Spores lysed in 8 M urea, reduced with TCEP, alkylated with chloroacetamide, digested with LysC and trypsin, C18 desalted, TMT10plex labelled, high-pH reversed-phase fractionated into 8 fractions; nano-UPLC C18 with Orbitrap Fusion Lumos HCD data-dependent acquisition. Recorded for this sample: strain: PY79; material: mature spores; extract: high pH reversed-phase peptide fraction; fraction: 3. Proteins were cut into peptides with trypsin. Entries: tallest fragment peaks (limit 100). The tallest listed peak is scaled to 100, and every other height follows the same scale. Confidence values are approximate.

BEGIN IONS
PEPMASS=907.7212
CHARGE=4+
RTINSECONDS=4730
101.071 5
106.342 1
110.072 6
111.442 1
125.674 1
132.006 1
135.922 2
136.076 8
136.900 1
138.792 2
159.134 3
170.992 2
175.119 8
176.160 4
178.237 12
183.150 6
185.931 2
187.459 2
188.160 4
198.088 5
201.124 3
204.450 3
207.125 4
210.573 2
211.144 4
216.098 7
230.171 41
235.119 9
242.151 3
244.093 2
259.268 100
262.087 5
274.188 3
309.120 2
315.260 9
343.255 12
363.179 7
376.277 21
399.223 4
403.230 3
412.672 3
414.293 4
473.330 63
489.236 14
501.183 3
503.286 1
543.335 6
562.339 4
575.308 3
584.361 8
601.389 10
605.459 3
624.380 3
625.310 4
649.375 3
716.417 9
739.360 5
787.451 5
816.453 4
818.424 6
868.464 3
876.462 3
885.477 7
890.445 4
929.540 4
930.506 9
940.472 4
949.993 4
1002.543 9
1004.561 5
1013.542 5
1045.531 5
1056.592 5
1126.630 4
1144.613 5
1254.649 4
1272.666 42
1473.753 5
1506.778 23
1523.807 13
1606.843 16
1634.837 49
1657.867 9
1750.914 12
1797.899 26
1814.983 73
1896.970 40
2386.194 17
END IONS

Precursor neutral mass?
3626.856 Da [(m/z − 1.00728) × 4].

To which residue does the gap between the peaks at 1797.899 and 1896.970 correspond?
The two peaks differ by 99.071; this matches valine (V), residue mass 99.068.

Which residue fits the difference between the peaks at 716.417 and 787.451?
Gap of 71.034 observed, consistent with residue mass 71.037 for alanine (A).

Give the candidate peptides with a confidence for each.
[TMT6plex]-LQEQSLQSEPHQYVPLYDIQSQADQPK[TMT6plex]
Est. probability: 99%

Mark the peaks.
imm Q: 101.071
imm H: 110.072
imm Y: 136.076
internal-PL-CO: 183.150
internal-QS-H2O: 198.088
internal-SL: 201.124
internal-PH-CO: 207.125
internal-PL: 211.144
internal-QS: 216.098
cleaved tag: 230.171
internal-PH: 235.119
internal-LQ: 242.151
internal-DQ: 244.093
a1: 315.260
b1: 343.255
internal-PHQ: 363.179
y1: 376.277
y2: 473.330
internal-PLYD: 489.236
y3-NH3: 584.361
y3: 601.389
internal-PHQYV: 625.310
y4: 716.417
y5: 787.451
b13-H2O^2: 890.445
b14-NH3^2: 940.472
y7: 1002.543
b7: 1056.592
b9-H2O: 1254.649
b9: 1272.666
b11: 1506.778
a12: 1606.843
b12: 1634.837
b13: 1797.899
b14: 1896.970

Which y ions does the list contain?
y1, y2, y3, y4, y5 and y7.

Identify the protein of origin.
Surfactin synthase subunit 3 (srfAC, Q08787), residues 321 to 347.

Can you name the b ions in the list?
b1, b7, b9, b11, b12, b13 and b14.